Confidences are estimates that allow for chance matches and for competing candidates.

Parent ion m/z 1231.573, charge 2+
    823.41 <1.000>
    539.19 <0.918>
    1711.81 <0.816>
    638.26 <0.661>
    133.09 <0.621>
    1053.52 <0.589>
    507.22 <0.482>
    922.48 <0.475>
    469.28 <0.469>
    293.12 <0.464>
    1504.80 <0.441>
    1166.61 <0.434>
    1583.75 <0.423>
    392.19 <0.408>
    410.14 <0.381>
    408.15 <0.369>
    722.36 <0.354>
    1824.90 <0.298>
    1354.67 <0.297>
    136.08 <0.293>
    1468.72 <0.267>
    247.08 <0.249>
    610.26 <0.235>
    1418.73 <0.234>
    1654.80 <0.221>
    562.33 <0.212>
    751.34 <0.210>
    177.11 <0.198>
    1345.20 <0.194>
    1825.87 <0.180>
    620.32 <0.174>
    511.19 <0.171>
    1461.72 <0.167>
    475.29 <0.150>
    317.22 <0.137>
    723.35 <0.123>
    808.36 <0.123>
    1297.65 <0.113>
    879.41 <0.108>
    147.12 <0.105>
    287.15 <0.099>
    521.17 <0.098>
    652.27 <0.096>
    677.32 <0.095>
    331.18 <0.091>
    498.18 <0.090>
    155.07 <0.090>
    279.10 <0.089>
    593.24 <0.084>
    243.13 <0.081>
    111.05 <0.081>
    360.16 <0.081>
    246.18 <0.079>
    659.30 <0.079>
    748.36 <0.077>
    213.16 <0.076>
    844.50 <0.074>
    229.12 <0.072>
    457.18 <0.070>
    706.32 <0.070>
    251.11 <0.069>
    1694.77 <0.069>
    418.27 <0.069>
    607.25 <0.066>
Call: MDYEVLGADNGMLMVTC[Carbamidomethyl]SGTAVK (confident)
Chemical formula: C102H168N26O36S4
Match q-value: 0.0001
Order taken from the database: M1-D2
Assigned peaks:
immonium Y: 136.08
y1: 147.12
int. VL: 213.16
int. EV: 229.12
y2: 246.18
b2: 247.08
int. DY-CO: 251.11
int. DY: 279.10
int. YE: 293.12
y3: 317.22
int. YEV: 392.19
int. DYE: 408.15
b3: 410.14
y4: 418.27
y5: 475.29
int. DYEV: 507.22
a4: 511.19
b4: 539.19
y6: 562.33
a5: 610.26
b5: 638.26
y7: 722.36
b6: 751.34
b7: 808.36
y8: 823.41
b8: 879.41
y9: 922.48
y10: 1053.52
y11: 1166.61
y12: 1297.65
y13: 1354.67
y14: 1468.72
y15: 1583.75
y16: 1654.80
y17-NH3: 1694.77
y17: 1711.81
y18: 1824.90

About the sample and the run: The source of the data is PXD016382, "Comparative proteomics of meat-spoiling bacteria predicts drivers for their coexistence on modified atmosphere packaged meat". Recorded for this sample: material: bacterial cells; medium: meat simulation medium; time: exponential growth phase. Digestion: trypsin. MS2 spectra: HCD, acquired on Q Exactive HF-X.